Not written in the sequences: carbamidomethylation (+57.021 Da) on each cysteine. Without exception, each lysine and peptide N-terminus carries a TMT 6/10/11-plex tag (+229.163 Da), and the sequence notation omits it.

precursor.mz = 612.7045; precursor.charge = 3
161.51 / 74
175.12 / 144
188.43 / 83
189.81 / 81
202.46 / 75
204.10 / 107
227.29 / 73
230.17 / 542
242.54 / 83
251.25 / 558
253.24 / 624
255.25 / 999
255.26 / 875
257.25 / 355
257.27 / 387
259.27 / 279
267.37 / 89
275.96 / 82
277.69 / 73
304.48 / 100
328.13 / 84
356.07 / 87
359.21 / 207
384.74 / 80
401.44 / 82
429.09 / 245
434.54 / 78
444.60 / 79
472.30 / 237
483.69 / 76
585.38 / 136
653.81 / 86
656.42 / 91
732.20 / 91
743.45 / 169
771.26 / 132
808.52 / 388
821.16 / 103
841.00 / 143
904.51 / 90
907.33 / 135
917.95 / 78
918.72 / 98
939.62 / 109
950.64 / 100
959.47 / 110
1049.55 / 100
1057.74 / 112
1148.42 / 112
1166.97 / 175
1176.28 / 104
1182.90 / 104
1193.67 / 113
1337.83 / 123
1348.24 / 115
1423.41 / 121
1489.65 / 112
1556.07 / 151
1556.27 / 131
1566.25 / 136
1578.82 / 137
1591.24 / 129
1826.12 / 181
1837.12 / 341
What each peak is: 175.12 is y1 +R | 808.52 is y4 +IYK | 359.21 is b1 +E | 472.30 is b2 +L | 585.38 is b3 +I | 656.42 is b4 +A | 743.45 is b5 +S | 230.17 is cleaved tag
Top candidate: ELIASLGDIYKR
Reliability: probable
Modified residues: only the fixed ones
Monoisotopic mass: 1835.0922 Da
Precursor error: -0.3 ppm
Backbone bonds with an ion: 7 of 11
Protein match: EH-domain containing 3 (A0A3Q2FYR2)
Position in protein: 330-341
Protein's organism: Cyprinodon variegatus

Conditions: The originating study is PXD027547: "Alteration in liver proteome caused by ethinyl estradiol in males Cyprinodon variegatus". In terms of species, the sample is from Cyprinodon variegatus. Sample conditions: run type: fraction series; material: liver; sex: male; TMT mix: 5 ethinyl estradiol 100 ng/L pools and 5 solvent control (DMSO) pools; time: 7 days exposure. The sample was digested using trypsin. Instrument of acquisition: LTQ Orbitrap Elite.